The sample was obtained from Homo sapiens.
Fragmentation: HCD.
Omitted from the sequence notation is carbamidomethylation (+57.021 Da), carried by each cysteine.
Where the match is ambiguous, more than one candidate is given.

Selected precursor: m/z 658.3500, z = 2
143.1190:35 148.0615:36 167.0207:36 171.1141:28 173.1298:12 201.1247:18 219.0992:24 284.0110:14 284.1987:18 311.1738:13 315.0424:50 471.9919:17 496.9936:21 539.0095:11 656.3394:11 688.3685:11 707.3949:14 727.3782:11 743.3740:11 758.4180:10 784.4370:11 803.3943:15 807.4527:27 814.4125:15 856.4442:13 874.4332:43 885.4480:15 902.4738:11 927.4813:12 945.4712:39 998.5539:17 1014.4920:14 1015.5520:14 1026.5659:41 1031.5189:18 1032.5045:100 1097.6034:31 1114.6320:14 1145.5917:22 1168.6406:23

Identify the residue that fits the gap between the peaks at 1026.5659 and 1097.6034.
The separation is 71.0375, consistent with alanine (A) at residue mass 71.0371.

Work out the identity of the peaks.
- a2, 143.1190
- y1, 148.0615
- b2, 171.1141
- internal IS-CO, 173.1298
- internal IS, 201.1247
- y2, 219.0992
- b3, 284.1987
- y6, 688.3685
- b8, 784.4370
- y7, 803.3943
- y8, 874.4332
- y9, 945.4712
- y10-H2O, 1014.4920
- b10, 1026.5659
- y10, 1032.5045
- b11, 1097.6034
- y11, 1145.5917
- b12, 1168.6406

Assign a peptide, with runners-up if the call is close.
GIISAADRLEAAE
Confidence: 0.99

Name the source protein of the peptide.
Uridine 5'-monophosphate synthase (UMPS, P11172), residues 452 to 464.

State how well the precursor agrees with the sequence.
Calc. m/z 658.3462, error +5.7 ppm.

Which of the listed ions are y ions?
y1, y2, y6, y7, y8, y9, y10 and y11.

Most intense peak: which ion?
m/z 1032.5045 represents y10, namely the last 10 residues (SAADRLEAAE), charge 1+.